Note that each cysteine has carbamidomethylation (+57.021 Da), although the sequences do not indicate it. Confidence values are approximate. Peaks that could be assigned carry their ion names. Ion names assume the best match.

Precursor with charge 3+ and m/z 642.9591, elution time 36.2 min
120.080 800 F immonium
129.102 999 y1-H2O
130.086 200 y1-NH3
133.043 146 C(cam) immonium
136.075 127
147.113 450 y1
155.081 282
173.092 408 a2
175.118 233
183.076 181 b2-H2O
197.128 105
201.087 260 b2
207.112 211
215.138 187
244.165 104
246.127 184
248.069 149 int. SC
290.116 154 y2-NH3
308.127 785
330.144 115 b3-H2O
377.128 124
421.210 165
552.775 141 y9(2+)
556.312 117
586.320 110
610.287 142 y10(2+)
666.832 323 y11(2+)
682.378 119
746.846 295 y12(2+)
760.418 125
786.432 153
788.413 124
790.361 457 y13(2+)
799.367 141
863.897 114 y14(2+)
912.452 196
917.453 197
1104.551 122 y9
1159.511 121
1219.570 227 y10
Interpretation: EAFSCIDQN[Deamidated]RDGIICK (confidence 45%); alternatively EAFSCIDQ[Deamidated]NRDGIICK (confidence 45%)
Taxon: Homo sapiens; Neutral mass: 1925.855 Da

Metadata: The sample was obtained from Homo sapiens. The sample: clinical group: histologically normal; time: fetal; material: heart; extract: basic reversed-phase peptide fractionation; method: basic reversed-phase fractionation, LTQ Orbitrap Elite; fraction: 12. Protease for the digest: trypsin. Peptides were fragmented with HCD.